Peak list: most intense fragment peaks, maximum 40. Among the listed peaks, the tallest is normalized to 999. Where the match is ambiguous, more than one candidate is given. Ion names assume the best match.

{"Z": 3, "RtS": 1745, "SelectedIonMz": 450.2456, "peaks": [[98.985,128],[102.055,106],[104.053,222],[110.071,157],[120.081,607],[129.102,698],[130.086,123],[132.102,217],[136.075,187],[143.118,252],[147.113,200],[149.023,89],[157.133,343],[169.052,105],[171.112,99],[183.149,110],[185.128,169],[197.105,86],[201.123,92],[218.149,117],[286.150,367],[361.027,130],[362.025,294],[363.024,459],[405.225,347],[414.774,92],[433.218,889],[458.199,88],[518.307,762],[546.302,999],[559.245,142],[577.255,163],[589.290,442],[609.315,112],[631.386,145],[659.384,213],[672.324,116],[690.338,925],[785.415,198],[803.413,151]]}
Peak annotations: immonium E at 102.055, immonium F at 120.081, y1 at 132.102, b2 at 286.150, a3 at 405.225, b3 at 433.218, internal-GRED at 458.199, a4 at 518.307, b4 at 546.302, y5 at 589.290, b10 2+ at 609.315, a5 at 631.386, b5 at 659.384, y6-H2O at 672.324, y6 at 690.338, y7-H2O at 785.415, y7 at 803.413
Ranking:
* REFLLTGREDL (99%)
Matched intensity: 60% | Backbone bonds with an ion: 6 of 10 | Species: Homo sapiens | Order taken from the database: R1-E2, G7-D10

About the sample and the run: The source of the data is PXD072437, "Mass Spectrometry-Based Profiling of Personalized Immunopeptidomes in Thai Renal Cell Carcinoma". The sample analysed here came from Homo sapiens. Sample conditions: material: kidney tumour tissue; clinical group: renal cell carcinoma; extract: HLA class I immunopeptides (W6/32 immunoprecipitation); fraction: 4. The peptides were not produced by a protease digestion step. The data come from Q Exactive HF.